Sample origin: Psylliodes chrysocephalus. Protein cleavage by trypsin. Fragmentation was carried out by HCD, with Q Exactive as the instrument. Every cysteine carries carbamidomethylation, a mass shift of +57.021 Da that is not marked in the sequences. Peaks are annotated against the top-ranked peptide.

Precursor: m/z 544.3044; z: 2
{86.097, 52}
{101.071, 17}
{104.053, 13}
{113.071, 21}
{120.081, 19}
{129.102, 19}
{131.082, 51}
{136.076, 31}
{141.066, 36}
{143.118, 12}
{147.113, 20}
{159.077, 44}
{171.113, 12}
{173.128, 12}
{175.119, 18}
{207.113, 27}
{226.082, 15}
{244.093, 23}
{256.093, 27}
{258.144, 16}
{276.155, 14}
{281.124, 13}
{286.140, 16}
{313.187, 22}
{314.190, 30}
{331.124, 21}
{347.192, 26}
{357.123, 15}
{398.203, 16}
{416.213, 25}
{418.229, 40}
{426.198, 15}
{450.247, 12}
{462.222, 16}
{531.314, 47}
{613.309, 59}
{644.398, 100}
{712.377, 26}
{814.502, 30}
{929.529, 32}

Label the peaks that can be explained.
| m/z | ion |
|---|---|
| 644.398 | y6 |
| 86.097 | imm(L/I) |
| 131.082 | a2 |
| 531.314 | y5 |
| 159.077 | b2 |
| 418.229 | y4 |
| 141.066 | b2-H2O |
| 929.529 | y9 |
| 314.190 | y6-NH3²⁺ |
| 814.502 | y8 |
| 256.093 | b3-H2O |
| 347.192 | y3 |
| 331.124 | b4 |
| 147.113 | y1 |
| 129.102 | y1-H2O |
| 286.140 | DGI internal |
| 258.144 | y2-H2O |
| 426.198 | b5-H2O |
| 276.155 | y2 |
| 171.113 | GI internal |
| 143.118 | GI-CO internal |

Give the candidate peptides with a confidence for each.
GTDGIILAAEK
Estimated probability: 99%
Other contenders: -

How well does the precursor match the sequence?
The mass error is +2.0 ppm, as the calculated m/z is 544.3033.

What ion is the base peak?
At m/z 644.398 the ion is y6, which denotes the last 6 residues (ILAAEK), charge 1+.

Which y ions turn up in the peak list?
y1, y2, y3, y4, y5, y6, y8 and y9.

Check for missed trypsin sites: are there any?
Missed cleavages: none.